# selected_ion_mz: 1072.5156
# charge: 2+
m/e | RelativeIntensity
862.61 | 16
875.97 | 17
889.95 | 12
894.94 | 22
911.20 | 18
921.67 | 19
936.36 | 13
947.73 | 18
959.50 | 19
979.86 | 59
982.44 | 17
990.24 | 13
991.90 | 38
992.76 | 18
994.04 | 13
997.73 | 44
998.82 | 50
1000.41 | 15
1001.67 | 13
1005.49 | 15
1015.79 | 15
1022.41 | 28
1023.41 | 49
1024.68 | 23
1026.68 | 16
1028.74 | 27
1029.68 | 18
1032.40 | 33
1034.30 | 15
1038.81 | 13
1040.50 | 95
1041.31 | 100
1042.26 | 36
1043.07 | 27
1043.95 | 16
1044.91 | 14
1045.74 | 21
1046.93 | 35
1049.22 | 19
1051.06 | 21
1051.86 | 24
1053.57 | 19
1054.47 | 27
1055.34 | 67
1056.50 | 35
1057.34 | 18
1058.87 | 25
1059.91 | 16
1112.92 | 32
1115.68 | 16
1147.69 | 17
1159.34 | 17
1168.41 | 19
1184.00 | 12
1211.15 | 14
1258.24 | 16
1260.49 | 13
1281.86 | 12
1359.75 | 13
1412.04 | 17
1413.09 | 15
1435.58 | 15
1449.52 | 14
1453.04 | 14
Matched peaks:
* 997.73 = y8
* 1112.92 = y9
* 1412.04 = y12
* 979.86 = y18++
* 1147.69 = b12
* 1359.75 = b14
* 1413.09 = y12 isotope
Match: ADGLGM[Oxidation]TASIVDPDKFEFSK
Est. probability: 90%
Theoretical neutral mass: 2143.0143 Da; Precursor mass error: +1.1 ppm; Explained intensity: 13%

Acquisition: Organism: Selaginella moellendorffii. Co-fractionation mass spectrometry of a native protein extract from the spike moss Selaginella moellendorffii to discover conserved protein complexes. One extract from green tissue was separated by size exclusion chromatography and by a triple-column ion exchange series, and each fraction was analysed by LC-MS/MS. Native extract in Tris/NaCl/NP40 buffer; SEC or triple-column ion exchange (PolyWax, PolyWax, PolyCAT) HPLC fractionation; SP3 or ultrafiltration buffer exchange, reduction/alkylation, trypsin digest, C18 desalting; 75 min data-dependent LC-MS/MS on Orbitrap Fusion/Lumos. Sample details: run type: fraction series; material: green tissue; extract: native protein extract, size exclusion chromatography; fraction: SEC fraction 05. Proteins were subjected to digestion with trypsin. The instrument used was Orbitrap Fusion Lumos. Expect fragment mass errors of up to 0.5 m/z.